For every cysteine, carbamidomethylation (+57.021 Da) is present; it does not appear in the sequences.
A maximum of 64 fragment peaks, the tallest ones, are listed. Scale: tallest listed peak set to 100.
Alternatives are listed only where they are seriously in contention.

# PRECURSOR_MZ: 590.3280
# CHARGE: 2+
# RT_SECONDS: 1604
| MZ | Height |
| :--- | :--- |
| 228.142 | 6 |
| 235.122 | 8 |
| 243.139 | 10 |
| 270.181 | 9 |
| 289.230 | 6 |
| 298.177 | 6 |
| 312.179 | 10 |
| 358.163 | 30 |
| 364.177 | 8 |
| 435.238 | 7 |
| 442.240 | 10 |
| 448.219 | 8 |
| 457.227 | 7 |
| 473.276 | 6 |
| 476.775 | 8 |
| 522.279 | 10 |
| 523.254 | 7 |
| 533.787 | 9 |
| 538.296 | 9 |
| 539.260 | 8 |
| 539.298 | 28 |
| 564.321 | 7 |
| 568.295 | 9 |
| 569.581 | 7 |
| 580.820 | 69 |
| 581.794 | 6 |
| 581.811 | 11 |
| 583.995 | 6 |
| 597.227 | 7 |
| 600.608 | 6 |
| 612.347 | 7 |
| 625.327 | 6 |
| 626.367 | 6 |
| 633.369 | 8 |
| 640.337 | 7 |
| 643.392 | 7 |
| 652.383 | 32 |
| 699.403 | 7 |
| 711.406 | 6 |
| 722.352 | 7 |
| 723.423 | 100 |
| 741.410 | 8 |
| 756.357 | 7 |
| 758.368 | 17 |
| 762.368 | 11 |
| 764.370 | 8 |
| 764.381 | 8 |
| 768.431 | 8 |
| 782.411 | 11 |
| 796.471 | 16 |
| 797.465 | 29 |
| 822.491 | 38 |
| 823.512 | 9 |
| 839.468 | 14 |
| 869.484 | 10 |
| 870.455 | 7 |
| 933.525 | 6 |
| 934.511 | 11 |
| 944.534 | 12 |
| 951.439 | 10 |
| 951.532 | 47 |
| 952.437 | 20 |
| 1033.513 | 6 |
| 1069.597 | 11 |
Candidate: DIEVAINLHR - 99%
Elemental formula: C51H86N16O16; Calculated monoisotopic mass: 1178.6408 Da; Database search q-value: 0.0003; Order not fixed by the main ion series: D1-I2, N7-L8, H9-R10
Explained peaks:
312.179  y2+
358.163  b3+
457.227  b4+
522.279  y4-NH3+
539.298  y4+
581.811  parent-NH3++
652.383  y5+
723.423  y6+
822.491  y7+
933.525  y8-H2O+
934.511  y8-NH3+
951.532  y8+
Looks chimeric with: TIKNEISLTGVGLHTGK, 3+, precursor 590.00. Ions: y4+ 442.240, y6+ 612.347, b6+ 699.403, y7+ 711.406, y8+ 768.431, y9+ 869.484, y11+ 1069.597

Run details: The material is from Flavobacterium sp. F52. Sample conditions: strain: DSM2064 (UW101); material: whole cells; medium: minimal A medium with xyloglucan. enzyme=trypsin. For these measurements the instrument was Orbitrap Fusion.